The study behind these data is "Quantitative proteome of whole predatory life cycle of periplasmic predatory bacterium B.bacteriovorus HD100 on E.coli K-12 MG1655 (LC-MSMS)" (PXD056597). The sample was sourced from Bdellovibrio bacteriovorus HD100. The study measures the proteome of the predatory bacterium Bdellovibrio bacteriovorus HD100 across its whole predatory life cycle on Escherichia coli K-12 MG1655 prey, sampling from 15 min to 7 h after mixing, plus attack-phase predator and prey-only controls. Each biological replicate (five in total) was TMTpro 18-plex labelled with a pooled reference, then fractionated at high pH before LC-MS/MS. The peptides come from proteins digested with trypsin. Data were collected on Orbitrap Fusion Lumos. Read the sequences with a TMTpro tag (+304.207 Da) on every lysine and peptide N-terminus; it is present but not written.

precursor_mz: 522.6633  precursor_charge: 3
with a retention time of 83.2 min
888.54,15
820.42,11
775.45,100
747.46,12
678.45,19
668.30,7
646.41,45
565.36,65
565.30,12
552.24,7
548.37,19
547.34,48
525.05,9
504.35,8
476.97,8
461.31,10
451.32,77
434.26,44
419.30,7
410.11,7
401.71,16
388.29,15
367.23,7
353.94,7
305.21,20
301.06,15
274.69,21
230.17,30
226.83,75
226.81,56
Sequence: ELVELLNK (0.70); or ELVEILNK (0.30)
The I/L forms fit the peaks equally well.
Fragment assignments (best match): whole tag = 305.21; b1 = 434.26; y1 = 451.32; b2 = 547.34; y2 = 565.36; b3 = 646.41; y3 = 678.45; a4 = 747.46; b4 = 775.45; b5 = 888.54